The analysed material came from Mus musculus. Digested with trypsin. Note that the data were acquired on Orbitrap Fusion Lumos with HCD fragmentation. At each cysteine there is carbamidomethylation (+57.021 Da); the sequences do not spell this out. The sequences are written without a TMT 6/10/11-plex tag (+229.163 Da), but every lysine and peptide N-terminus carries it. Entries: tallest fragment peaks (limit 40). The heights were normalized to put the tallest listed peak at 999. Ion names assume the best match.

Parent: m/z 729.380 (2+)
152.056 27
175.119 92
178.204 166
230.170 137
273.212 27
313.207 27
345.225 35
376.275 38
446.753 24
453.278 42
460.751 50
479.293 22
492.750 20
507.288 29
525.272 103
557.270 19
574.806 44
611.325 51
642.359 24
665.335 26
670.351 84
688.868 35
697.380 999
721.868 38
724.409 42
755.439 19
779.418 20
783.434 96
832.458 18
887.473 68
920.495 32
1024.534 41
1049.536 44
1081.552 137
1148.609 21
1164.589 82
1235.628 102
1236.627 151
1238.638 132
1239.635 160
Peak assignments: 175.12 -> y1 +R | 345.23 -> y3 +VA | 611.33 -> y5 +HE | 724.41 -> y6 +L | 887.47 -> y7 +Y | 1024.53 -> y8 +H | 1081.55 -> y9 +G | 492.75 -> b6^2+ | 557.27 -> b7^2+ +E | 507.29 -> b3-CH4SO | 670.35 -> b4-CH4SO | 783.43 -> b5-CH4SO | 920.50 -> b6-CH4SO | 1049.54 -> b7-CH4SO | 1148.61 -> b8-CH4SO | 697.38 -> precursor-CH4SO^2+ | 230.17 -> tag ion
Sequence: M[Oxidation]GHYLHEVAR 99%
Molecular formula: C61[13C]4H101N18[15N]O17S; Intensity explained: 59%; Species: Mus musculus; Cleavage: one end was not made by the enzyme